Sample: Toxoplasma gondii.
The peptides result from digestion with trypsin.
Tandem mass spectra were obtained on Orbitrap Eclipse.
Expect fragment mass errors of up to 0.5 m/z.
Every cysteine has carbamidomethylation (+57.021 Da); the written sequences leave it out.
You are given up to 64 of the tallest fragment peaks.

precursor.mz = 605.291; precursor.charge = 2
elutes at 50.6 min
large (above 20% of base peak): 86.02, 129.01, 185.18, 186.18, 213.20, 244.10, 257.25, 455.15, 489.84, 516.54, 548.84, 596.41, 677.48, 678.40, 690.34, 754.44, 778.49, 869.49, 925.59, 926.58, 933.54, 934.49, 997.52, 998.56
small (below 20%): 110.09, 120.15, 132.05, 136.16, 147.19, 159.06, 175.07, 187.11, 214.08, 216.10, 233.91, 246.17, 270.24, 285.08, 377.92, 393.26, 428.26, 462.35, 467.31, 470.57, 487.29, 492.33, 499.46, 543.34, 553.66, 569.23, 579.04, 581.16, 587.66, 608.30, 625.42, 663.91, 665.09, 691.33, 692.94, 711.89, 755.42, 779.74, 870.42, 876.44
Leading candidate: LVGWM(+15.99)DVM(+15.99)AR (99%)
Formula: C52H84N14O15S2
Calculated monoisotopic mass: 1208.5682 Da
Share of listed intensity explained: 33%
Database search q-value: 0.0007
Species: Toxoplasma gondii
Observed mass: 1208.567 Da
Order taken from the database: M5-D6
What each peak is: 175.07 y1 | 246.17 y2 | 393.26 y3 | 492.33 y4 | 754.44 y6 | 377.92 y6(2+) | 997.52 y8 | 499.46 y8(2+) | 548.84 y9(2+) | 213.20 b2 | 270.24 b3 | 185.18 a2 | 428.26 a4 | 596.41 precursor-H2O(2+) | 159.06 immonium W | 755.42 y6 isotope | 998.56 y8 isotope